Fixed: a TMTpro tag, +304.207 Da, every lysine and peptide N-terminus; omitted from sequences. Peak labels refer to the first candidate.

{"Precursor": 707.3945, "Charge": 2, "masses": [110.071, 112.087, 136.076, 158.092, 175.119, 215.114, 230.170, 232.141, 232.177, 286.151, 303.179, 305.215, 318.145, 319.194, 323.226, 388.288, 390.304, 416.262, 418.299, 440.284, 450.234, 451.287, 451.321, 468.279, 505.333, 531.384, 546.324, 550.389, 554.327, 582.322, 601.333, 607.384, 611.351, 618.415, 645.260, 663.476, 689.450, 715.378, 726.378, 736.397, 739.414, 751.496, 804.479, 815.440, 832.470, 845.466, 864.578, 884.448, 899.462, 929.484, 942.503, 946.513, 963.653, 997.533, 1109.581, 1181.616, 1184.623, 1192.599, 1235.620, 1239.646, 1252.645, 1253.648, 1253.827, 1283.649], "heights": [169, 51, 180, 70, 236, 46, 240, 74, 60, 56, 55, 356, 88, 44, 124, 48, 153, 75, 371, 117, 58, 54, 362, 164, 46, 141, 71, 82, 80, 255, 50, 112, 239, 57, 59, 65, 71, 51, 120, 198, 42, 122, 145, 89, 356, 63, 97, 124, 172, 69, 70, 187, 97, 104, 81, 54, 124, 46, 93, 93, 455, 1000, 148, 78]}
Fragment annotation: {"175.119": "y1+ +R", "232.141": "y2+ +G", "303.179": "y3+ +A", "416.262": "y4+ +L", "832.470": "y8+", "946.513": "y9+ +N", "468.279": "b1+ +Y", "582.322": "b2+ +N", "736.397": "b4+ +PG", "899.462": "b5+ +Y", "158.092": "y1-NH3+", "215.114": "y2-NH3+", "286.151": "y3-NH3+", "815.440": "y8-NH3+", "929.484": "y9-NH3+", "440.284": "a1+", "554.327": "a2+", "318.145": "internal PGY", "601.333": "internal PGYVLA", "112.087": "imm. R-NH3", "136.076": "imm. Y", "305.215": "whole tag"}
Shortlist: {"YNPGYVLAGR": 0.99}
Modifications: only the fixed ones; Molecular formula: C59[13C]7H101N15[15N]2O17; Calculated monoisotopic mass: 1412.7737 Da; Mass error: +0.5 ppm; Intensity explained: 34%; Organism: Mus musculus; Measured neutral mass: 1412.774 Da; Residues whose order the peaks leave open: P3-G4

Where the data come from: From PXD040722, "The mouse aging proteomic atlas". Source organism: Mus musculus. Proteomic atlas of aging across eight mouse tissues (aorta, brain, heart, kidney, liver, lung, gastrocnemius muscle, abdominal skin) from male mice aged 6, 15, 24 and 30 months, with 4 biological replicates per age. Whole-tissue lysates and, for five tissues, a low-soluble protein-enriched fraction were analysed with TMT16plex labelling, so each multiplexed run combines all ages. The sample: strain: C57BL/6J; genotype: wild type; mixed in run: ages 6, 15, 24 and 30 months. Peptides were generated by digestion with trypsin. Instrument used: Orbitrap Fusion Lumos.